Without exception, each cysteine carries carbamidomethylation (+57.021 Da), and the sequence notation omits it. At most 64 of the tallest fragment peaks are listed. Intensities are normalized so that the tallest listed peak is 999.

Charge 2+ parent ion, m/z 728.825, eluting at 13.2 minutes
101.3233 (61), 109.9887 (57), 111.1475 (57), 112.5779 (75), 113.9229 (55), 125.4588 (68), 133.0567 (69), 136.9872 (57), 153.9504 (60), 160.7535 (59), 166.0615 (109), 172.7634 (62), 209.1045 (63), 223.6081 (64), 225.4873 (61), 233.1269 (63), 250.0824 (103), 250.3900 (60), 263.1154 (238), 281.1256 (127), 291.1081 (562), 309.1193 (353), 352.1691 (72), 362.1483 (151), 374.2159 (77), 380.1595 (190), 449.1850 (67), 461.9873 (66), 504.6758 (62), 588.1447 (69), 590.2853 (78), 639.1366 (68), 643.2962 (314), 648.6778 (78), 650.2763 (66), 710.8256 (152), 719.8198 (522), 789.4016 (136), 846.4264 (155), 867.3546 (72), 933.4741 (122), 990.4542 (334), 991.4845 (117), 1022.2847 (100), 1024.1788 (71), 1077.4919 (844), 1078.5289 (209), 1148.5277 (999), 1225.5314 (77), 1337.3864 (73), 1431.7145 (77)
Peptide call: (+42.01)-EHASGSGAQSEAAGR
Confidence: 99%
Could also be: none found
Modified residues: acetylation on the N-terminus; Share of listed intensity explained: 61%; Order taken from the database: G5-Q9, S10-E11, G14-R15
Marked peaks: y13 at 1148.5277; y12 at 1077.4919; b2-H2O at 291.1081; precursor-H2O^2+ at 719.8198; b2 at 309.1193; y11 at 990.4542; y14^2+ at 643.2962; b3 at 380.1595; b3-H2O at 362.1483; a2 at 281.1256; y6 at 590.2853; y4 at 374.2159; b13 at 1225.5314; b9 at 867.3546; b4-H2O at 449.1850; int(HA) at 209.1045

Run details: Biological source: Homo sapiens. Digestion of the proteins employed trypsin. Fragmented by HCD.